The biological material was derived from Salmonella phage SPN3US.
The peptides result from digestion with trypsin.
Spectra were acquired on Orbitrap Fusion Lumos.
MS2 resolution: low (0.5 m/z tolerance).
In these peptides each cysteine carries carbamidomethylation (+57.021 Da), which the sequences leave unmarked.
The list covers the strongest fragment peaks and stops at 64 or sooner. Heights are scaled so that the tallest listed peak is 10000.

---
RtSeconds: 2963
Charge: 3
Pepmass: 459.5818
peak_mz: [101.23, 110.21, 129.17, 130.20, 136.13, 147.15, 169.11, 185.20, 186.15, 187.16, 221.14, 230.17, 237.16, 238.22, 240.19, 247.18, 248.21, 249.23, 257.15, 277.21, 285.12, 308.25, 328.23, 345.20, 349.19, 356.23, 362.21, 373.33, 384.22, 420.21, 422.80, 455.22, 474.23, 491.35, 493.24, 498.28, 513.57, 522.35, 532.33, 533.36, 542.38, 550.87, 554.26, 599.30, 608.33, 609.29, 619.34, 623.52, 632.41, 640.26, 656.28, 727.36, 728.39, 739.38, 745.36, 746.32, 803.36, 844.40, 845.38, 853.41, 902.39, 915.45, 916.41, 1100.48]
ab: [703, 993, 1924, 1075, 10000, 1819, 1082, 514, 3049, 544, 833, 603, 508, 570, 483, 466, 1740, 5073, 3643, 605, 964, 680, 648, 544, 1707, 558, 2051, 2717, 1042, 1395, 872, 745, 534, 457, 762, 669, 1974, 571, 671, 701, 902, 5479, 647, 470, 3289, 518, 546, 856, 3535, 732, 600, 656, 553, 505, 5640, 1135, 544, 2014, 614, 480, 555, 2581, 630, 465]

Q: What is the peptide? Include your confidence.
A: IYGQAVHFVNTK
Certainty: 0.99
Competing matches: -

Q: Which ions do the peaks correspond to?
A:
147.15: y1
248.21: y2
362.21: y3
608.33: y5
745.36: y6
373.33: y6++
844.40: y7
422.80: y7++
915.45: y8
522.35: y9++
1100.48: y10
550.87: y10++
277.21: b2
533.36: b5
129.17: y1-H2O
230.17: y2-H2O
345.20: y3-NH3
727.36: y6-H2O
623.52: y11-H2O++
249.23: a2 or y6+++
632.41: y11++ or b6
110.21: imm. H
136.13: imm. Y
609.29: y5 isotope
746.32: y6 isotope
845.38: y7 isotope

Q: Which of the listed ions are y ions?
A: y1, y2, y3, y5, y6, y7, y8, y9 and y10.